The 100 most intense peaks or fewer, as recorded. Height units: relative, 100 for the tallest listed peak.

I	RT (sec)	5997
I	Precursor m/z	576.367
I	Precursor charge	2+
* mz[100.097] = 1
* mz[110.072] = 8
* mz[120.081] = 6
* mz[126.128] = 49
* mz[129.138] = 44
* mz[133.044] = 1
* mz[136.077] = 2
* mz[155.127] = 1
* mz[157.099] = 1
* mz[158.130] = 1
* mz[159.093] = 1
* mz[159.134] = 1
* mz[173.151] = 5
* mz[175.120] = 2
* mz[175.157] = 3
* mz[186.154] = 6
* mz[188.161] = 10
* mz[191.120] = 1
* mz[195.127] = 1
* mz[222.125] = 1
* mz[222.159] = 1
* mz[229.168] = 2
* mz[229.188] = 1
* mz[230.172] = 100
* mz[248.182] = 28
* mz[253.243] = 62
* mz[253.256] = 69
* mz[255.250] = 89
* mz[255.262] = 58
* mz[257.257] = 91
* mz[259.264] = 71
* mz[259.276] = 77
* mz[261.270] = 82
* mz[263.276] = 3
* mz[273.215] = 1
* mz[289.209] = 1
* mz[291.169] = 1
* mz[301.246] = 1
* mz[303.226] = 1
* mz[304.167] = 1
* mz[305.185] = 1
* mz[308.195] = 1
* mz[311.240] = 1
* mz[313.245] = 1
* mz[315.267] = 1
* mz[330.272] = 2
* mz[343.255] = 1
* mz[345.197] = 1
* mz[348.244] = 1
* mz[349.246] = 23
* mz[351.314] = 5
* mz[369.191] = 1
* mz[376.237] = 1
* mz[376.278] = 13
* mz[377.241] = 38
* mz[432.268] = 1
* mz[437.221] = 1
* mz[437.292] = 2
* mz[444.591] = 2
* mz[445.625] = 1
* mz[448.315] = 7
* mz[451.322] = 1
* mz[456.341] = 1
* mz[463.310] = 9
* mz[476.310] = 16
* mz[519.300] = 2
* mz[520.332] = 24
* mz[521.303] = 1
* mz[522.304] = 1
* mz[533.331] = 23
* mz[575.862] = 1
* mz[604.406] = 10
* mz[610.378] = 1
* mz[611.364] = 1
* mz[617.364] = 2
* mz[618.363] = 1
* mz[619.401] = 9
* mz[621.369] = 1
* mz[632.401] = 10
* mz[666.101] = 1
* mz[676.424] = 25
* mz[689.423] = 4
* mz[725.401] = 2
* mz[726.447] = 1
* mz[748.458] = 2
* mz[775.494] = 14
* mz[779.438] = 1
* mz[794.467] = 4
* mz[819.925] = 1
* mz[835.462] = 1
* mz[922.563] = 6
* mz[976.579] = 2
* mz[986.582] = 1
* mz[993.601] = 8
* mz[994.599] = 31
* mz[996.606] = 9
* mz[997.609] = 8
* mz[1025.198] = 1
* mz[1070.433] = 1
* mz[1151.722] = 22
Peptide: [+229.1629]-FVGVGSK[+229.1629] (0.99)
Source protein: Vitellogenin (MGAL_10B083961, A0A8B6F3S5)
Taxon: Mytilus galloprovincialis
Observed mass: 1150.719 Da
Labelled peaks: 230.17 is tag ion, 126.13 is reporter, 129.14 is reporter, 377.24 is b1, 676.42 is y5, 520.33 is y3, 349.25 is a1, 533.33 is b3, 1151.72 is precursor, 476.31 is b2, 775.49 is y6, 376.28 is y1, 604.41 is a4, 632.40 is b4, 619.40 is y4, 463.31 is y2, 448.32 is a2, 120.08 is imm. F, 689.42 is b5

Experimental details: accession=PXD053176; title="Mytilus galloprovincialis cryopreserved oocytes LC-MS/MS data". Sample source (organism): Mytilus galloprovincialis. Experimental condition: material: oocytes; multiplexed conditions: seawater control, DMSO 1.5 M, ethylene glycol 1.5 M, each cryoprotectant with flash freezing or monitored slow freezing; fraction: 8. Proteolytic enzyme: trypsin. The peptides were measured on LTQ Orbitrap Elite.